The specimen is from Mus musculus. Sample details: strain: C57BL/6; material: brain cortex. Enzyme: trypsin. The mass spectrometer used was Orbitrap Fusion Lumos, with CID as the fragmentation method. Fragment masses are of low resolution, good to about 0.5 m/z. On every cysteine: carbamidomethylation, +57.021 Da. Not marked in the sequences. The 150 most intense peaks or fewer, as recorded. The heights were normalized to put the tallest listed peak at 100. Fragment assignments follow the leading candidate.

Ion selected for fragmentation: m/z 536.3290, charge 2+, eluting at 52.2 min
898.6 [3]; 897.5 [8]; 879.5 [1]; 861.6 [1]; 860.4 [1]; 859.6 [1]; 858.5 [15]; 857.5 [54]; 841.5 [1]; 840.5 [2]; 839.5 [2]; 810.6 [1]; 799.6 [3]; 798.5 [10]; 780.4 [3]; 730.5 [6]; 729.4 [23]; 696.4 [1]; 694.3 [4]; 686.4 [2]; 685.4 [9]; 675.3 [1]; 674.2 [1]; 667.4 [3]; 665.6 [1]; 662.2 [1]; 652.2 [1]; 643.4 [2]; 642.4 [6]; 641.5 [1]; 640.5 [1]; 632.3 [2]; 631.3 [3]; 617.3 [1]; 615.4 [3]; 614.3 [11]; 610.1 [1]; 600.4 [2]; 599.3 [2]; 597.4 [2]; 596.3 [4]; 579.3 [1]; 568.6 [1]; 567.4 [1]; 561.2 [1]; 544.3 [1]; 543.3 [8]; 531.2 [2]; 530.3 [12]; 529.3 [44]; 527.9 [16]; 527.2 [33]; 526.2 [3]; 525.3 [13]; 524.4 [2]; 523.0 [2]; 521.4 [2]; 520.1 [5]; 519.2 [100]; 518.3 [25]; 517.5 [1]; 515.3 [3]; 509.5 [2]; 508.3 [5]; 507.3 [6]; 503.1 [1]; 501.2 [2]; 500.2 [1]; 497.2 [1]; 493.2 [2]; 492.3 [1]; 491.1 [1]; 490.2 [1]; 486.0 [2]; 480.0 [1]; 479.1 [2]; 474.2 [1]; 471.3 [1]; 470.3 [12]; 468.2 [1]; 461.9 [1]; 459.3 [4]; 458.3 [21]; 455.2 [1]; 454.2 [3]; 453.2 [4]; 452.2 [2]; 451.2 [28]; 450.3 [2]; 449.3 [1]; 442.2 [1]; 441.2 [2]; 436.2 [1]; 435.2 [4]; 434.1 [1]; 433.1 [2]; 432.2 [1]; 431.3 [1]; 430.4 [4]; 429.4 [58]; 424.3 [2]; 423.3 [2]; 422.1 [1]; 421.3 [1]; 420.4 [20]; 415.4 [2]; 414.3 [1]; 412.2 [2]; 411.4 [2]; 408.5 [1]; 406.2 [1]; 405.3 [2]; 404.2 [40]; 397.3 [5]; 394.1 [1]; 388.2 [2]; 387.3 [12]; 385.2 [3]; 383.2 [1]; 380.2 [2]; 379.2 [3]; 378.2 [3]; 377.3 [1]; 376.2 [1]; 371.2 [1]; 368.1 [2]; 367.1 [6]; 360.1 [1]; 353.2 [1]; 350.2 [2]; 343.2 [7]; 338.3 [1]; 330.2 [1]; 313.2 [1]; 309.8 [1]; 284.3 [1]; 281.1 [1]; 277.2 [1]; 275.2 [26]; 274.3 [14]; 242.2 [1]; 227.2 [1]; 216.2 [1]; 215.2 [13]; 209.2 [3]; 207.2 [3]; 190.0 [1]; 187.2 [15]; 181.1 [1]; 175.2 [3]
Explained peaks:
- y1 +R, 175.2
- y2 +V, 274.3
- y4 +AL, 458.3
- b6, 614.3
- b8 +AL, 798.5
- b9 +V, 897.5
- b6-H2O, 596.3
- b7-H2O, 667.4
- b8-H2O, 780.4
- y3 or b4, 387.3
- b7 or y6, 685.4
- prec-H2O^2, 527.2
- y4 13C, 459.3
- b6 13C, 615.4
- b8 13C, 799.6
- b9 13C, 898.6
Best candidate: STVVVQALVR
How sure: high, 90%
Mods: none
Error: -1.3 ppm
Intensity explained: 16%
Bond coverage: 3 of 9
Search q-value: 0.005